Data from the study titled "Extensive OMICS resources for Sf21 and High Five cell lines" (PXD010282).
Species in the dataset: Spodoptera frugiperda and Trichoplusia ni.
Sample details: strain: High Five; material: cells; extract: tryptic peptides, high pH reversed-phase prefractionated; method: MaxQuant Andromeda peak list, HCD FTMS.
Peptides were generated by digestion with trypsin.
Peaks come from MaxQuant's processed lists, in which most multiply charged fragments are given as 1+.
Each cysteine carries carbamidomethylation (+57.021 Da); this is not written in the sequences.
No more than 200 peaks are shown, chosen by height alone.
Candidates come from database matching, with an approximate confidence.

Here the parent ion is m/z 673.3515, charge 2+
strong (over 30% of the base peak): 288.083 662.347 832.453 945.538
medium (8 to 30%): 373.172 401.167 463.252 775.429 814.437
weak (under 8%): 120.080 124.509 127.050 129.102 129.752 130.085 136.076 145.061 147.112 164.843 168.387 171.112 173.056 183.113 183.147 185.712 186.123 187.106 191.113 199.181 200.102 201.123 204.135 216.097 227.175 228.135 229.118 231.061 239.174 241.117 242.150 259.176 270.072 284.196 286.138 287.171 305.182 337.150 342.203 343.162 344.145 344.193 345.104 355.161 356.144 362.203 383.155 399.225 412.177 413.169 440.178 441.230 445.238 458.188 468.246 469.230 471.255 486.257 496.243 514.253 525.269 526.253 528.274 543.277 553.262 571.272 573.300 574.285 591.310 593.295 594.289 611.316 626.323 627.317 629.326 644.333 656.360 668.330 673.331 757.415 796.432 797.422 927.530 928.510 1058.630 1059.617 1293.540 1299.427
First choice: GDDLIGIAQTGTGK
Assignment confidence: high, 99%
Elemental formula: C56H96N16O22 | Bond coverage: 12 of 13 | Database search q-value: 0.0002 | Species: Trichoplusia ni | Order not shown by the fragments: G1-D2
Identified fragments:
y1 147.112
y2 204.135
y3 305.182
y4 362.203
y5 463.252
y6 591.310
y7 662.347
y8 775.429
y9 832.453
y10 945.538
y11 1058.630
b2 173.056
b3 288.083
b4 401.167
b5 514.253
b6 571.272
y1-H2O 129.102
y1-NH3 130.085
y2-H2O 186.123
y2-NH3 187.106
y3-H2O 287.171
y4-H2O 344.193
y5-H2O 445.238
y6-H2O 573.300
y6-NH3 574.285
y7-H2O 644.333
y8-H2O 757.415
y9-H2O 814.437
y10-H2O 927.530
y10-NH3 928.510
b3-H2O 270.072
b4-H2O 383.155
b5-H2O 496.243
b6-H2O 553.262
a2 145.061
a4 373.172
a5 486.257
a6 543.277
internal IG 171.112
internal LI-CO 199.181
internal AQ 200.102
internal DL-CO 201.123
internal GTG 216.097
internal LI 227.175
internal DL 229.118
internal DD 231.061
internal GIA 242.150
internal LIG 284.196
internal DLI 342.203
internal DDL 344.145
internal DLIG 399.225